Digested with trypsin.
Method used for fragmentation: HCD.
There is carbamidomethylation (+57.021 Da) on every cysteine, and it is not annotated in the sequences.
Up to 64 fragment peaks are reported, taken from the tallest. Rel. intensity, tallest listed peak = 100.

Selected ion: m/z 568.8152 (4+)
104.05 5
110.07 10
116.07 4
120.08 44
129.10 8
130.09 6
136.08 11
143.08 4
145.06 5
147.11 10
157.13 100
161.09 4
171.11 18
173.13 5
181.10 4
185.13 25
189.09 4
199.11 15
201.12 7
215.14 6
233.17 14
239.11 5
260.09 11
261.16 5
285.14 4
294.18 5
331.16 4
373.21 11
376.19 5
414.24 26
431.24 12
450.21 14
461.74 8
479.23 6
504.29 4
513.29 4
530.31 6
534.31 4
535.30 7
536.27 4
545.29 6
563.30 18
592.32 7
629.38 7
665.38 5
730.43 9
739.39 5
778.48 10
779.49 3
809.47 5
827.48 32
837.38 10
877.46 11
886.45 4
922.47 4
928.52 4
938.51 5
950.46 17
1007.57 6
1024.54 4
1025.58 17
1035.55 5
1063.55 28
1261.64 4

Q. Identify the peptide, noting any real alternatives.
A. AISTTFERDILPTPTVVHFK
Confidence in the match: near certain, 99%

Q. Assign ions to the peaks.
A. imm. H at 110.07, imm. F at 120.08, y1-H2O at 129.10, y1-NH3 at 130.09, y1 at 147.11, a2 at 157.13, int. ST-CO at 161.09, int. PT-CO at 171.11, int. IS-CO at 173.13, int. PT-H2O at 181.10, b2 at 185.13, int. ST at 189.09, int. PT at 199.11, int. IS at 201.12, int. HF at 285.14, y2 at 294.18, b4 at 373.21, y7 2+ at 414.24, y3 at 431.24, y9-H2O 2+ at 504.29, y9 2+ at 513.29, y4 at 530.31, y5 at 629.38, y6 at 730.43, y7-H2O at 809.47, y7 at 827.48, y8 at 928.52, y9-H2O at 1007.57, y9 at 1025.58, y18-H2O 2+ at 1035.55

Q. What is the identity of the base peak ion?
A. The peak at m/z 157.13 belongs to a2, i.e. the first 2 residues (AI), charge 1+, minus CO.

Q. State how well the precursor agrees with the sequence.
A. The calculated value is m/z 568.8139, and the resulting error is +2.4 ppm.

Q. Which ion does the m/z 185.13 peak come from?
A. What appears at m/z 185.13 is b2, namely the first 2 residues (AI), charge 1+.